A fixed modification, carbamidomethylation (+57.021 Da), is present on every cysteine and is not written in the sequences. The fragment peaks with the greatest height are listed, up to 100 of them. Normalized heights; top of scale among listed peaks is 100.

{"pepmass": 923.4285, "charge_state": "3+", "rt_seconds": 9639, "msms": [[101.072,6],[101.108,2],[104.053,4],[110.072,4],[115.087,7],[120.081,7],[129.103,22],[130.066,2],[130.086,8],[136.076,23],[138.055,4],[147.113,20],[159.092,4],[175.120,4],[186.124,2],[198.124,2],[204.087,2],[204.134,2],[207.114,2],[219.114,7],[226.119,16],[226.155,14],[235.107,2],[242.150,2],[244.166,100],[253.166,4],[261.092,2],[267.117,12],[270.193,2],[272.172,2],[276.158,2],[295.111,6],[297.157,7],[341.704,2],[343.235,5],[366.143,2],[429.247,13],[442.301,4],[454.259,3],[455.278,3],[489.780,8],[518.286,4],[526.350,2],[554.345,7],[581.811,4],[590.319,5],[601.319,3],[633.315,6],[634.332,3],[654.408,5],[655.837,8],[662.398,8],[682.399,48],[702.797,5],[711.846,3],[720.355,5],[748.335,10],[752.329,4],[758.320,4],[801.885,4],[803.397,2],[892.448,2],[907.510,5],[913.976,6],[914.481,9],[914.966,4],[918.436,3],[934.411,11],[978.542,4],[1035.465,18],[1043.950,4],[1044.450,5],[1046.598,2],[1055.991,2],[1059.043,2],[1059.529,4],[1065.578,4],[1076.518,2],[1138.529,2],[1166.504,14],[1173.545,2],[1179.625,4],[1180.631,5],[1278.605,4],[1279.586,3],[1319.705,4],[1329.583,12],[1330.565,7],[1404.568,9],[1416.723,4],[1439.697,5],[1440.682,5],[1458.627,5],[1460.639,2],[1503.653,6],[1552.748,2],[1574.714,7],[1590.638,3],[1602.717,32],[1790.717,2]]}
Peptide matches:
  LRGQVQPQASNMEYMTWDDELEK [99%]
Cleavages seen: 18 of 22 | Protein match: Cysteine-rich secretory protein LCCL domain-containing 2 (CRISPLD2, Q9H0B8) | Observed mass: 2767.264 Da | Stretches of unproven order: L1-R2, G3-Q4, P7-Q8, E20-L21
Identified fragments: 101.072 -> imm. Q, 101.108 -> imm. K, 104.053 -> imm. M, 129.103 -> y1-H2O, 130.066 -> y2-NH3^2, 130.086 -> y1-NH3, 136.076 -> imm. Y, 147.113 -> y1, 159.092 -> imm. W, 253.166 -> b2-NH3, 270.193 -> b2, 276.158 -> y2, 297.157 -> int PQA, 341.704 -> b6^2, 454.259 -> b8^2, 455.278 -> b4, 489.780 -> b9^2, 518.286 -> y4, 526.350 -> a5, 554.345 -> b5, 581.811 -> b11-NH3^2, 590.319 -> b11^2, 633.315 -> y5, 654.408 -> a6, 655.837 -> b12^2, 682.399 -> b6, 711.846 -> b13-NH3^2, 720.355 -> b13^2, 748.335 -> y6, 801.885 -> b14^2, 907.510 -> b8, 934.411 -> y7, 978.542 -> b9, 1035.465 -> y8, 1043.950 -> y17^2, 1044.450 -> y17^2+i, 1065.578 -> b10, 1166.504 -> y9, 1179.625 -> b11, 1180.631 -> b11+i, 1329.583 -> y10, 1439.697 -> b13, 1458.627 -> y11, 1790.717 -> y14

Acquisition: Source organism: Homo sapiens. Sample conditions: material: cells; extract: HLA class I bound peptides (immunoprecipitation); fraction: SCX fraction 2. MS/MS fragmentation: HCD.